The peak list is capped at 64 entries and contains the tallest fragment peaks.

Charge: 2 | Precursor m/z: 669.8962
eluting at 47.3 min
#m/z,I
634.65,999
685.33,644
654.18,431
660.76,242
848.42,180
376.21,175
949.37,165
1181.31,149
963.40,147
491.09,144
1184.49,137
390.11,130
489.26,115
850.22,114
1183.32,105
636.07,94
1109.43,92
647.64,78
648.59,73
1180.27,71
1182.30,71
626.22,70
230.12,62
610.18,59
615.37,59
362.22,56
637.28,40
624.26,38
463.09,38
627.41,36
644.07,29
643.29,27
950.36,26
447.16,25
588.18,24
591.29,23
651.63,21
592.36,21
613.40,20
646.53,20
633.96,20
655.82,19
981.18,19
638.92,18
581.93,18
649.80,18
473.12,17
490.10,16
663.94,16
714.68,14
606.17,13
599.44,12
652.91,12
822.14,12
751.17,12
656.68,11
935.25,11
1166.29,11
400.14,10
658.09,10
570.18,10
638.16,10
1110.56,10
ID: (tmt)-C(cam)TYPVLK(tmt) [99%]
PTMs: a TMT 6/10/11-plex tag on the N-terminus, carbamidomethylation on C1 and a TMT 6/10/11-plex tag on K7 | Chemical formula: C56[13C]8H105N11[15N]2O15S | Theoretical neutral mass: 1337.7783 Da | Explained intensity: 52% | Cleavages seen: 6 of 6 | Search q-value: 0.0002
Identified fragments: a1 (362.22), y1 (376.21), b1 (390.11), a2 (463.09), y2 (489.26), y2 13C (490.10), b2 (491.09), y3 (588.18), a3 (626.22), b3-H2O (636.07), b3 (654.18), p-H2O^2 (660.76), y4 (685.33), y5 (848.42), b5 (850.22), y6 (949.37), y6 13C (950.36), b6 (963.40)

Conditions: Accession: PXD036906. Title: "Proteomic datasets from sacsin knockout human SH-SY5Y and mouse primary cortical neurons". The sample was sourced from Mus musculus. Digestion was done with trypsin. Note that fragmentation was by CID. Expect fragment mass errors of up to 0.5 m/z.